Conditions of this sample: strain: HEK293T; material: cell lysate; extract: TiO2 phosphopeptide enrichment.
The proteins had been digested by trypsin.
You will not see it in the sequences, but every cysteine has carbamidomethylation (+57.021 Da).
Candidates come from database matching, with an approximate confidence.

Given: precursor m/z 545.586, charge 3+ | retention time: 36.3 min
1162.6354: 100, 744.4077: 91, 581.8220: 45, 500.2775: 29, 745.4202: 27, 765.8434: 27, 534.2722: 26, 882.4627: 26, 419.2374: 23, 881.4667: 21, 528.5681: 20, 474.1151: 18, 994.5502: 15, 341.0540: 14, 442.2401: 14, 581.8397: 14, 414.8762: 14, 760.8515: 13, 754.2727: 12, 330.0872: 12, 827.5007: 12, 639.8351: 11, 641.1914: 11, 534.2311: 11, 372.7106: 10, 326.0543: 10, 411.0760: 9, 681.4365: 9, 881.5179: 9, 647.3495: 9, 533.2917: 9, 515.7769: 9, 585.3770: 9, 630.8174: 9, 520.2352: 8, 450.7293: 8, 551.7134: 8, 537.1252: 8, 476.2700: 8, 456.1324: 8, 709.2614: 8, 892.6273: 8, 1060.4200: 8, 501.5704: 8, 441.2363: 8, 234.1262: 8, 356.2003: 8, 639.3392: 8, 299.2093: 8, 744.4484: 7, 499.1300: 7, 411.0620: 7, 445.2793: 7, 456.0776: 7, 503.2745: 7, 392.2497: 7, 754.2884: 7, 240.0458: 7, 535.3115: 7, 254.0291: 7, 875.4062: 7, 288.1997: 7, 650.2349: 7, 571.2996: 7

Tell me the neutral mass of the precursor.
1633.736 Da = 3 × (m/z − 1.00728).

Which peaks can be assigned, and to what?
a2 330.0872 | b2-NH3 341.0540 | y6^2 372.7106 | y7^2 441.2363 | b3-NH3 456.0776 | y4 500.2775 | y9^2 533.2917 | y10^2 581.8220 | y11-NH3^2 630.8174 | y11^2 639.3392 | y11^2 iso1 639.8351 | b5 641.1914 | y5 647.3495 | y6 744.4077 | b6 754.2884 | y12^2 760.8515 | y7 881.4667 | y8 994.5502 | y10 1162.6354

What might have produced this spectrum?
NY[Phospho]DPALHPFEVPR, probability 0.99